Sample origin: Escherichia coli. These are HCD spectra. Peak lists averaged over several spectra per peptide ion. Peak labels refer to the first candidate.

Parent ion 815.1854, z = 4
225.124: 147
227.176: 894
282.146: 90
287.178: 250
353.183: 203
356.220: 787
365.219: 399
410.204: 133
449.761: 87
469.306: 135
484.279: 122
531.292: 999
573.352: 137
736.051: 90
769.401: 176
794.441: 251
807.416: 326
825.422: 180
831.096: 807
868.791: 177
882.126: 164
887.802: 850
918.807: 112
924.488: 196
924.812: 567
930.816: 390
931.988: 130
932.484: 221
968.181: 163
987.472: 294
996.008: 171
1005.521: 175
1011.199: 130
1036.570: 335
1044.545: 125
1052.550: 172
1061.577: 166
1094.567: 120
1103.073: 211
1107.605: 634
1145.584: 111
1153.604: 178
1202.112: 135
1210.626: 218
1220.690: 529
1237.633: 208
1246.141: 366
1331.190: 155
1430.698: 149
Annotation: {"b2": 227.18, "y4²⁺": 287.18, "b3": 356.22, "y7²⁺": 449.76, "b4": 469.31, "internal-LELQ": 484.28, "y8²⁺": 531.29, "y4": 573.35, "y19³⁺": 769.40, "y20³⁺": 807.42, "y21³⁺": 831.10, "y22³⁺": 868.79, "y23³⁺": 887.80, "y25³⁺": 968.18, "y16²⁺": 996.01, "y26³⁺": 1011.20, "b10-NH3": 1036.57, "y8-NH3": 1044.55, "y17²⁺": 1052.55, "y8": 1061.58, "y18-NH3²⁺": 1094.57, "y18²⁺": 1103.07, "y19²⁺": 1153.60, "y20-NH3²⁺": 1202.11, "y20²⁺": 1210.63, "y21-NH3²⁺": 1237.63, "y21²⁺": 1246.14, "y23²⁺": 1331.19}
Ranked matches: {"LLELQGIANTTLEMVAERVDYPLDELRR": "very strong"}
PTMs: none | Theoretical neutral mass: 3256.7126 Da | Intensity explained: 62% | From protein: HTH-type transcriptional regulator YjdC (yjdC, P0ACU7) | Residues: 13-40 | Residues whose order the peaks leave open: E13-D20, P22-D24, E25-R28